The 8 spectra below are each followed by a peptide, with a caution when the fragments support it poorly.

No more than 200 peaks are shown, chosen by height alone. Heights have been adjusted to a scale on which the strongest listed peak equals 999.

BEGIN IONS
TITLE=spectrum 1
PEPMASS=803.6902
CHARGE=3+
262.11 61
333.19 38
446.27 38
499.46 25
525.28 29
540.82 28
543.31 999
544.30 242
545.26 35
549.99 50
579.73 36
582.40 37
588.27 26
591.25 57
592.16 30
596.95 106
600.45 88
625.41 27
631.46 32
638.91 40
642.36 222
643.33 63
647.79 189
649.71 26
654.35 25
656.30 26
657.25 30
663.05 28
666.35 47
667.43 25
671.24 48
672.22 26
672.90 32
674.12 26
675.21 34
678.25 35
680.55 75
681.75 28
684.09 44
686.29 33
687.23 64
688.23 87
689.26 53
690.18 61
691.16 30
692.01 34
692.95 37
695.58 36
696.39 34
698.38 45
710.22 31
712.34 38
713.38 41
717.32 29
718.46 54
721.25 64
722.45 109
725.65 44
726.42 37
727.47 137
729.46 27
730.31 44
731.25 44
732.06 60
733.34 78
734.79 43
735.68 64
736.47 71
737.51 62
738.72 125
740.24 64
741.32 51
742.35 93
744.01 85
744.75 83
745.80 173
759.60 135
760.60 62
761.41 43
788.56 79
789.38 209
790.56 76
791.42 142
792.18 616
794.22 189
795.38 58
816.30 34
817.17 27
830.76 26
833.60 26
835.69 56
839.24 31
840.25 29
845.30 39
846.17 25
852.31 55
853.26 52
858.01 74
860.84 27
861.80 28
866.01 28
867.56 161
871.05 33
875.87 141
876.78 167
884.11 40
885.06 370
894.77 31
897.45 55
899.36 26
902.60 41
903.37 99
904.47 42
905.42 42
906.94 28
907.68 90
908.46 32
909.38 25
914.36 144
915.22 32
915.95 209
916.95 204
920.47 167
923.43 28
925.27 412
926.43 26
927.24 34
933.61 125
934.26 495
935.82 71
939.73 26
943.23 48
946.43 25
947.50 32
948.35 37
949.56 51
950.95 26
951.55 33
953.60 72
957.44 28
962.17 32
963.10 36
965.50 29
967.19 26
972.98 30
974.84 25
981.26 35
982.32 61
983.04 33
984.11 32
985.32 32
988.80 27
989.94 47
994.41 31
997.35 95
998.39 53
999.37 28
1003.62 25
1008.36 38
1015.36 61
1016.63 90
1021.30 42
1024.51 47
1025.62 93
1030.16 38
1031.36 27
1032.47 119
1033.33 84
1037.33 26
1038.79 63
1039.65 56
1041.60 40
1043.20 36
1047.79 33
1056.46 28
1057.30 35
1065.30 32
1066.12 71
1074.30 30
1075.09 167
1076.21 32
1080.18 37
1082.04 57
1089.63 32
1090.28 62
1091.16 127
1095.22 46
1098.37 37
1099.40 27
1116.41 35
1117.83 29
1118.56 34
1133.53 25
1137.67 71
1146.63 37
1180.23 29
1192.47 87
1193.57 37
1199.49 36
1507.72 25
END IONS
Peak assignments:
y2	262.11
y3	333.19
y4	446.27
y5	543.31
y5 13C	544.30
y10^2	596.95
b10-18^2	600.45
y6	642.36
y6 13C	643.33
y11^2	647.79
b5	687.23
b12-18^2	744.75
y7	789.38
y7 13C	790.56
y8	903.37
y8 13C	904.47
b7	914.36
b7 13C	915.22
b15-18^2 or b15-17^2	925.27
b15^2	934.26
b8-18	997.35
b8	1015.36
b18-98^2	1025.62
y9	1032.47
y9 13C	1033.33
b9	1116.41
y10	1192.47
y10 13C	1193.57
Putative peptide: TRS(+79.97)FDNLTTTC(+57.02)ENM(+15.99)VPLASR (0.60) or T(+79.97)RSFDNLTTTC(+57.02)ENM(+15.99)VPLASR (0.25)

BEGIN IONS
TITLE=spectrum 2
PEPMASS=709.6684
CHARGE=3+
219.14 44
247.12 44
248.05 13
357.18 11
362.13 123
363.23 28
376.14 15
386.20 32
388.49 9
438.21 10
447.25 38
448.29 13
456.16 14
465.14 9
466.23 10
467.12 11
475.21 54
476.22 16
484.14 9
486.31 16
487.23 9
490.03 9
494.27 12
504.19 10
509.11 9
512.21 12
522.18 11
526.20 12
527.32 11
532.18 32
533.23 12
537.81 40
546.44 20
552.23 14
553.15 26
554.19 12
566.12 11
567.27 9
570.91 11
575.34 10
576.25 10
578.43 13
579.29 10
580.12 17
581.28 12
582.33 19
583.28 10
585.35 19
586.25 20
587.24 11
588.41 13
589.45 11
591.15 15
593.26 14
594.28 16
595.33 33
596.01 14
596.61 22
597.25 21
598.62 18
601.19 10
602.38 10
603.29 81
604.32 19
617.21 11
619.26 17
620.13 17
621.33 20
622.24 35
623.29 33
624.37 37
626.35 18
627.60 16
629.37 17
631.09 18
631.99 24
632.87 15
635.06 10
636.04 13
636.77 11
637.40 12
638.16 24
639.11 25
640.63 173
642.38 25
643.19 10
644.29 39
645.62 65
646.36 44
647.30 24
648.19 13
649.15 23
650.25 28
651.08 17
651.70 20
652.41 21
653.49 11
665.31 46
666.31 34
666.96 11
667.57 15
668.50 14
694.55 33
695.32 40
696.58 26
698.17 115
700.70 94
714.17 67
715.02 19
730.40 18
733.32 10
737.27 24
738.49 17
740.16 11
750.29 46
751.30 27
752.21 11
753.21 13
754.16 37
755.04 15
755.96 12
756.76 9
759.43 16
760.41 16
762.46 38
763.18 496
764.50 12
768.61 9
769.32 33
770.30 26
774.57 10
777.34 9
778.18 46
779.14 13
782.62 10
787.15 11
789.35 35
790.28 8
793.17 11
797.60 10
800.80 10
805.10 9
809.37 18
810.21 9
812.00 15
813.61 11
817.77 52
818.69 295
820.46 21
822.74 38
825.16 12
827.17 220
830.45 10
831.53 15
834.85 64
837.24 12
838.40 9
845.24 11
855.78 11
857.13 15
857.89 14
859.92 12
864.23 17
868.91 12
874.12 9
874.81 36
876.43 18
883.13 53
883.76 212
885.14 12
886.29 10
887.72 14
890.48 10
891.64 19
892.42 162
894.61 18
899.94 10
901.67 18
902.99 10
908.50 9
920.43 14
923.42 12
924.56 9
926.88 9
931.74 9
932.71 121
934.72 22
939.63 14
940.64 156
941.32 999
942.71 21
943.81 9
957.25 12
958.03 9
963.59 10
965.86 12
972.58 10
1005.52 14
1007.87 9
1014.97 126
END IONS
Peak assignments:
a2	219.14
b2	247.12
b3	362.13
b3 13C	363.23
y3	386.20
b4	475.21
b4 13C	476.22
y9^2	537.81
y4	553.15
y4 13C	554.19
b5	603.29
b5 13C	604.32
y5	624.37
y12-98^2	640.63
y6	737.27
b6	750.29
b6 13C	751.30
y13^2	763.18
y14^2	827.17
y15^2	883.76
y16-98^2	892.42
y16^2	941.32
Putative peptide: VFDLQFSTDSIHLAS(+79.97)PNR (0.99)

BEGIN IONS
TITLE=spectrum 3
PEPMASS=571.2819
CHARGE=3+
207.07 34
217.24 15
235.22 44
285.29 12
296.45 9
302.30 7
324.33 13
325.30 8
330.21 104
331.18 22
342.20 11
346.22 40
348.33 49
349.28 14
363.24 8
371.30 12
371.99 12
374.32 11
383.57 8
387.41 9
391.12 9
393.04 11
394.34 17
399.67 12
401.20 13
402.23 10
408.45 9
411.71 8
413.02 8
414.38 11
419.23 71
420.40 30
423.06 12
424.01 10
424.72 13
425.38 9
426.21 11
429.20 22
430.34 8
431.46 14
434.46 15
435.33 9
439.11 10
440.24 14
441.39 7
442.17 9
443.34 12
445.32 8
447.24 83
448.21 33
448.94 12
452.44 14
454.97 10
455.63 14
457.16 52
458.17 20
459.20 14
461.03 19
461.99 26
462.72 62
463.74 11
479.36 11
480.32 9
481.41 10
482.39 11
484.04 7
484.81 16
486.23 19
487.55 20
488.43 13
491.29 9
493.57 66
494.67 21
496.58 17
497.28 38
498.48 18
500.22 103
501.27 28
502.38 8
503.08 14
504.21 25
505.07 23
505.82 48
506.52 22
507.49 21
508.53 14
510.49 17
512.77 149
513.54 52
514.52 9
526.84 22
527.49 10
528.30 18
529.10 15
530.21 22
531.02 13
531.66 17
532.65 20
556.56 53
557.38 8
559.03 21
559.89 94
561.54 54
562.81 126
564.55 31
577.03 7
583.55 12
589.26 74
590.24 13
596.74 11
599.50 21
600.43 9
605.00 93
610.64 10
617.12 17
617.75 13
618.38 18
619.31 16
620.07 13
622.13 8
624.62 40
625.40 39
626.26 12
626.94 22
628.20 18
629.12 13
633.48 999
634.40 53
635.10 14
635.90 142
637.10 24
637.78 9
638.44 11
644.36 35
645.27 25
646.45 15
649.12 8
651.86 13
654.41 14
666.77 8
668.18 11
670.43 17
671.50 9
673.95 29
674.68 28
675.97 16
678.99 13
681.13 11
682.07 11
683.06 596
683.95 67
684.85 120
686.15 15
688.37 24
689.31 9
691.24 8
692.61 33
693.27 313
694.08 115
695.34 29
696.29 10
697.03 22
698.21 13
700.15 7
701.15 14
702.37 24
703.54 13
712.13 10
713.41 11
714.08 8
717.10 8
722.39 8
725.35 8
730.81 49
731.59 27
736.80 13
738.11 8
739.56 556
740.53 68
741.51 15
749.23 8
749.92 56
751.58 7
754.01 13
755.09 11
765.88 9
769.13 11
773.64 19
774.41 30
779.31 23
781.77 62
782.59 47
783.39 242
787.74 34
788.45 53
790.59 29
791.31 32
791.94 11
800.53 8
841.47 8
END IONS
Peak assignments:
b11^2	562.81
b14^2	739.56
b15^2	783.39
y7	788.45
Putative peptide: LPPGFSASS(+79.97)TVEKPSK (0.25) or LPPGFSAS(+79.97)STVEKPSK (0.10) or LPPGFS(+79.97)ASSTVEKPSK (0.05)

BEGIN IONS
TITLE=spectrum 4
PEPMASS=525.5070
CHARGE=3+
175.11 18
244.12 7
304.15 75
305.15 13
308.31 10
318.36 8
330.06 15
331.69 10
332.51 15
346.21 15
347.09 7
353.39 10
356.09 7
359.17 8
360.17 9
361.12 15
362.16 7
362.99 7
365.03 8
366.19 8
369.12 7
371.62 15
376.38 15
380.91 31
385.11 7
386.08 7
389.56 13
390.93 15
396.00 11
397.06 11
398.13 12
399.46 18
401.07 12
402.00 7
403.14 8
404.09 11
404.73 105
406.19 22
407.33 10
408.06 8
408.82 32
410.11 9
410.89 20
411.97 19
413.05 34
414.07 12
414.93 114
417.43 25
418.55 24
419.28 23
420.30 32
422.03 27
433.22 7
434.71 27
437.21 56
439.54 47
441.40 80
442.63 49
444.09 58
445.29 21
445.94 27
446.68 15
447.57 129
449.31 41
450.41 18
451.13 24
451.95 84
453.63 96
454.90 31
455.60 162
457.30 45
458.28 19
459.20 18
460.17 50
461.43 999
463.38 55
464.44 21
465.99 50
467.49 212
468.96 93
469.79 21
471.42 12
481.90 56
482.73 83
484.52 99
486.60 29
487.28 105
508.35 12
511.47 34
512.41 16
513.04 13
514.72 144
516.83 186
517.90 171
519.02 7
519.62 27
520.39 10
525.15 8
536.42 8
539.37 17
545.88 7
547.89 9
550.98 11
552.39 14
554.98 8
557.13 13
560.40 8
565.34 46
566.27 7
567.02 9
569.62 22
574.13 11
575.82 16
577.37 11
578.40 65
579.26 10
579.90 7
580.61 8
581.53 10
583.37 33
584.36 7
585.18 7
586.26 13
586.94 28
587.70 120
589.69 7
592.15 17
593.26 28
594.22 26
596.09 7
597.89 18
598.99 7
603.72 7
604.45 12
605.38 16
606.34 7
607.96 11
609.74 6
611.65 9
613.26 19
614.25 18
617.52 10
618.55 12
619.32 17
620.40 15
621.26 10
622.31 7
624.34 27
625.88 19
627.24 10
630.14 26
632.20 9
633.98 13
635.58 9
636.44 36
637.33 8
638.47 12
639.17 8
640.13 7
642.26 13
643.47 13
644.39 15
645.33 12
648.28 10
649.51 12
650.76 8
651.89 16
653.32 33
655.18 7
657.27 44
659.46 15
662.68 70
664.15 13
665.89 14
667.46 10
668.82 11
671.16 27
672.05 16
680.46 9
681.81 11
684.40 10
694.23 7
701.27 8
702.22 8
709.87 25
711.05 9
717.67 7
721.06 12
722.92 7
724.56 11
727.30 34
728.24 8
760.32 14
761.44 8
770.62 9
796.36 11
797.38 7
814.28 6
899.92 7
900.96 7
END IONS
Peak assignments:
y6^2	467.49
y7-98^2	468.96
y10-98^2	657.27
Putative peptide: YS(+79.97)PITS(+79.97)S(+79.97)RTS(+79.97)R (0.35) or YS(+79.97)PITS(+79.97)SRT(+79.97)S(+79.97)R (0.15) or YS(+79.97)PITSS(+79.97)RT(+79.97)S(+79.97)R (0.10) or YS(+79.97)PIT(+79.97)SS(+79.97)RTS(+79.97)R (0.05)

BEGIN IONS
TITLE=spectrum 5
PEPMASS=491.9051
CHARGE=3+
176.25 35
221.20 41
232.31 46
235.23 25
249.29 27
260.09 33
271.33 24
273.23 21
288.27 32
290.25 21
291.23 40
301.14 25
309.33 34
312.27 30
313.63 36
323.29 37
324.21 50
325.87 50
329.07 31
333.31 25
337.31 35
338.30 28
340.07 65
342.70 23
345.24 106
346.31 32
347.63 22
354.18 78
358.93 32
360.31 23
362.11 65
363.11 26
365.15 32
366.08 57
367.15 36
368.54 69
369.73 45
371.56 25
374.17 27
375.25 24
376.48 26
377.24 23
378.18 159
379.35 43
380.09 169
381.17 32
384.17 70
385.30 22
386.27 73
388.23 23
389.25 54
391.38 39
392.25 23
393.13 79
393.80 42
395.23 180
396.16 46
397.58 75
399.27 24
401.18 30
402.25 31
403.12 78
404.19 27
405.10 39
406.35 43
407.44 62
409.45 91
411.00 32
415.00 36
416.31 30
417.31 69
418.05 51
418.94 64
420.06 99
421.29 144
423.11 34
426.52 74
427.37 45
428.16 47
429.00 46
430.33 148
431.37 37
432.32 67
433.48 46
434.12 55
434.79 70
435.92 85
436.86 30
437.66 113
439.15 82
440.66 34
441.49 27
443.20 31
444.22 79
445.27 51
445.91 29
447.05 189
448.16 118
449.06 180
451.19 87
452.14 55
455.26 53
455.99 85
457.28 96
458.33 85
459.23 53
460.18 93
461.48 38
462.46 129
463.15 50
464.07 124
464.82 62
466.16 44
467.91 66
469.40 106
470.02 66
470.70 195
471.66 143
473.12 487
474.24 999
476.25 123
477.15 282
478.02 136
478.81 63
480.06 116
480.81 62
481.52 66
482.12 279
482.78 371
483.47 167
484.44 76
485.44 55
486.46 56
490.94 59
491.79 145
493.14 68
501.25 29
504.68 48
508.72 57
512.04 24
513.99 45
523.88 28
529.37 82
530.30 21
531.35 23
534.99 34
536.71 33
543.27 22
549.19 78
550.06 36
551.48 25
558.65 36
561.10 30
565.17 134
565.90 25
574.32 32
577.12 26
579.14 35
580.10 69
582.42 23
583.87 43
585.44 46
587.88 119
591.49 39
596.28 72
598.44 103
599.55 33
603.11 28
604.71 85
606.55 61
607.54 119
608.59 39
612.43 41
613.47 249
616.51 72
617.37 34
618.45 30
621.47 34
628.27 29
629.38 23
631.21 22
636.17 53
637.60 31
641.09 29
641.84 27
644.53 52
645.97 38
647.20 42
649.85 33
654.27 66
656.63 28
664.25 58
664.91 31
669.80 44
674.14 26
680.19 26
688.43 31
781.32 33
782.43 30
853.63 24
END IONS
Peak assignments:
y3	345.24
y4	473.12
b10^2 or b11-98^2	565.17
Putative peptide: NAETSS(+79.97)LAFKPTK (0.45) or NAETS(+79.97)SLAFKPTK (0.30) or NAET(+79.97)SSLAFKPTK (0.15)

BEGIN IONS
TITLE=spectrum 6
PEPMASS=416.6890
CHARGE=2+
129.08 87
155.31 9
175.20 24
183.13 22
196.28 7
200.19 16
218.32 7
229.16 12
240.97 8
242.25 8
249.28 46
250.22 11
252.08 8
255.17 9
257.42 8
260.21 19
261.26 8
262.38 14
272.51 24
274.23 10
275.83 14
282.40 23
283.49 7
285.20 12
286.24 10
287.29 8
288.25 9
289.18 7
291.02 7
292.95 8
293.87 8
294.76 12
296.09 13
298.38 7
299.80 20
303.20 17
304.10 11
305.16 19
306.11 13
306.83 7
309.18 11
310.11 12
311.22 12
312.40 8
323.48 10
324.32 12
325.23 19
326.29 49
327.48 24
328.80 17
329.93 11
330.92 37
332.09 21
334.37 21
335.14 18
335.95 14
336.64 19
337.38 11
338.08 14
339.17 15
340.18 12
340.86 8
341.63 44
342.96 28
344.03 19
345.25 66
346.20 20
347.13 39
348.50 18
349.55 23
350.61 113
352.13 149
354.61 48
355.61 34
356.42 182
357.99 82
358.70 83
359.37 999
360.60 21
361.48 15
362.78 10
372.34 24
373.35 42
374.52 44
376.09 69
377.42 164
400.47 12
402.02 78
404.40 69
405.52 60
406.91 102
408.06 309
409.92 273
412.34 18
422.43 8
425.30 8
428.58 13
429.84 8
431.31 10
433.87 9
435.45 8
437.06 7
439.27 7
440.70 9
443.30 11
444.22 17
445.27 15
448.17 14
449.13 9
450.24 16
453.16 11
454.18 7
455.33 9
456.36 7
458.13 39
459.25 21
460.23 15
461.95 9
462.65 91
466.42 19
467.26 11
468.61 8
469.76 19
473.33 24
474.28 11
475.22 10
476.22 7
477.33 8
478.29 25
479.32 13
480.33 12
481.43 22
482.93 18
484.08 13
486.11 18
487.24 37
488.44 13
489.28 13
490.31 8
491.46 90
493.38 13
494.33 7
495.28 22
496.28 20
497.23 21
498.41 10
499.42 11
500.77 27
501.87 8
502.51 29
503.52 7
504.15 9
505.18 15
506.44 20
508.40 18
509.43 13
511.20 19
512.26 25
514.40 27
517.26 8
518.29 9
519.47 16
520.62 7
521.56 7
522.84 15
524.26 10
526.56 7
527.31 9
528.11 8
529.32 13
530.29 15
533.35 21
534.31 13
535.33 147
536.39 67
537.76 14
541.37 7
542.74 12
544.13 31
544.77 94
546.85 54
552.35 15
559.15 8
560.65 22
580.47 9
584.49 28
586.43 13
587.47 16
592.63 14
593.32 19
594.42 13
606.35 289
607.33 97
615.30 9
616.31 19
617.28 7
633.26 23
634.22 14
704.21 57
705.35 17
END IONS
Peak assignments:
y1	175.20
b2-17	183.13
p-18^2	408.06
b5-18	473.33
y4-98	478.29
b5	491.46
y5-98	535.33
y5-98 13C	536.39
y6-98	606.35
y6-98 13C	607.33
y5	633.26
y6	704.21
y6 13C	705.35
Putative peptide: KAGSFS(+79.97)R (0.90) or KAGS(+79.97)FSR (0.10)

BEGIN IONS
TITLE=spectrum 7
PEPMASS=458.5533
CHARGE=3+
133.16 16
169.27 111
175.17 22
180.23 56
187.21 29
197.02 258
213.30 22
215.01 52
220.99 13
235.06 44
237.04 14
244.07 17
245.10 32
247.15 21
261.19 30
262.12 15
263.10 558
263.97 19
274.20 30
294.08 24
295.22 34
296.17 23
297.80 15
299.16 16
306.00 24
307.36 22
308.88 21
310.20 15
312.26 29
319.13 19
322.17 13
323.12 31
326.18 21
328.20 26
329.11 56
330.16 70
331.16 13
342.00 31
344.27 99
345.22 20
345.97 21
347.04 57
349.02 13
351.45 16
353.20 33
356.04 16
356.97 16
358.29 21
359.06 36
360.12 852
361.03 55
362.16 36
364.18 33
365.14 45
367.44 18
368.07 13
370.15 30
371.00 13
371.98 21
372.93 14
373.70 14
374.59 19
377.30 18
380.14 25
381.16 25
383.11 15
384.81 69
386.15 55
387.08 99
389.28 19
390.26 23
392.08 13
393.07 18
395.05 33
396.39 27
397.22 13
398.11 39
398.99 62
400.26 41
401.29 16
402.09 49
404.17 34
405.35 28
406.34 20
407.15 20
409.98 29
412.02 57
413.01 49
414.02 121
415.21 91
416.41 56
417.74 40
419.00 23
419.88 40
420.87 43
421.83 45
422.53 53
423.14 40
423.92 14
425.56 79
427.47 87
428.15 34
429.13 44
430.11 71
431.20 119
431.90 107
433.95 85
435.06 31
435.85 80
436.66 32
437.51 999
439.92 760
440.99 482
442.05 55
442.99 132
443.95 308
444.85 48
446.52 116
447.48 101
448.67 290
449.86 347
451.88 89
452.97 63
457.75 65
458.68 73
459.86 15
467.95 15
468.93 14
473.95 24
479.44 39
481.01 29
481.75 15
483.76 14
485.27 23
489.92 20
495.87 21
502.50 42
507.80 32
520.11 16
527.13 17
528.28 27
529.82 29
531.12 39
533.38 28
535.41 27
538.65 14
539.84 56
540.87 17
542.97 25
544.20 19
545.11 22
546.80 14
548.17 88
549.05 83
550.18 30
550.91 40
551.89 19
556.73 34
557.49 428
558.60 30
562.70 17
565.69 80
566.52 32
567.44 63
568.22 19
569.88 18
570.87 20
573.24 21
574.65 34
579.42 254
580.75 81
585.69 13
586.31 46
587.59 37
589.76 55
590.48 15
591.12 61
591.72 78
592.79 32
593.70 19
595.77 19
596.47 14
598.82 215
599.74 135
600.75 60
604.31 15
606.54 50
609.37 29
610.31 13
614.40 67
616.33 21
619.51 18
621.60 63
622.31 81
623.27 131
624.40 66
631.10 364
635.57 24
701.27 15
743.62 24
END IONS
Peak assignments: none
Putative peptide: no peptide assigned

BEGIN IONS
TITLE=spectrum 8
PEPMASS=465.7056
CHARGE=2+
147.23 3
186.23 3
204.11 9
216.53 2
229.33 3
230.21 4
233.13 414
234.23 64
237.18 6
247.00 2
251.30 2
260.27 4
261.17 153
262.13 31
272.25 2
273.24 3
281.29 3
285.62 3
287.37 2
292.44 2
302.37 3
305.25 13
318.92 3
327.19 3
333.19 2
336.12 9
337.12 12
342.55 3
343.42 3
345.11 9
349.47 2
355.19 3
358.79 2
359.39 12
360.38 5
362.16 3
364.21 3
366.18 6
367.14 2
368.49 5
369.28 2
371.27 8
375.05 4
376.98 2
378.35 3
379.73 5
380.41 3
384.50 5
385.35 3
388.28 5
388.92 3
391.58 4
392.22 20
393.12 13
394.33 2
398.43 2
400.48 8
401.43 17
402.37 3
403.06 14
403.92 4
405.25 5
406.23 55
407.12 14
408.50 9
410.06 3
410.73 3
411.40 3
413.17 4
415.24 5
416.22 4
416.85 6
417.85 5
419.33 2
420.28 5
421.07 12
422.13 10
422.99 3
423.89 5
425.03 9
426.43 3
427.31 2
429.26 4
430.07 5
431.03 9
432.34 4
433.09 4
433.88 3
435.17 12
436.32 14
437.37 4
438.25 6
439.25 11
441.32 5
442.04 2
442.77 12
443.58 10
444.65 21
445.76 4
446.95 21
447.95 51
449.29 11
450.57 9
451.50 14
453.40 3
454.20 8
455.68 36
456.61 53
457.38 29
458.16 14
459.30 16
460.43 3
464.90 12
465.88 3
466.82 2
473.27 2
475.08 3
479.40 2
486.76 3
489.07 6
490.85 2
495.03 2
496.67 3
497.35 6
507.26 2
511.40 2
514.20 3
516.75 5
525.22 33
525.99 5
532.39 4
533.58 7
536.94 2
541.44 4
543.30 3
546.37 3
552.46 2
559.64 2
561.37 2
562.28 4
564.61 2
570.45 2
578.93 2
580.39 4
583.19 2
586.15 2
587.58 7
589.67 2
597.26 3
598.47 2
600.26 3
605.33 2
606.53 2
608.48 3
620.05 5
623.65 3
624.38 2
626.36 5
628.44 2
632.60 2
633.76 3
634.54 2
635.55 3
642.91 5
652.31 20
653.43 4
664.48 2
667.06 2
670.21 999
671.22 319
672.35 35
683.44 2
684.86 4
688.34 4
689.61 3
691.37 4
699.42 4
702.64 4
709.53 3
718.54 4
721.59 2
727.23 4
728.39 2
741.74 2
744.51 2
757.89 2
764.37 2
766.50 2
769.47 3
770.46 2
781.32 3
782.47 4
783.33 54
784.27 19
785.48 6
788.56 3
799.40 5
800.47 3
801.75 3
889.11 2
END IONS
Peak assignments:
a2	233.13
b2	261.17
p-18^2	456.61
y6-18	652.31
y6-18 13C	653.43
y6	670.21
y6 13C	671.22
y7	783.33
y7 13C	784.27
Putative peptide: M(+15.99)LPTAS(+79.97)SK (0.60) or M(+15.99)LPTASS(+79.97)K (0.10) or M(+15.99)LPT(+79.97)ASSK (0.05) or IM(+15.99)MNYDK (0.05)

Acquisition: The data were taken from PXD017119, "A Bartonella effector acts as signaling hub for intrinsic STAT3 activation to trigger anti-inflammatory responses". The sample was obtained from Mus musculus. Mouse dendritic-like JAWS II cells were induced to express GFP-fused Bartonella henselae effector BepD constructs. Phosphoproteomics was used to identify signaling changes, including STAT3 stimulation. Acquisition instrument: LTQ Orbitrap Elite. Fragments were measured at unit resolution, so match them within 0.5 m/z.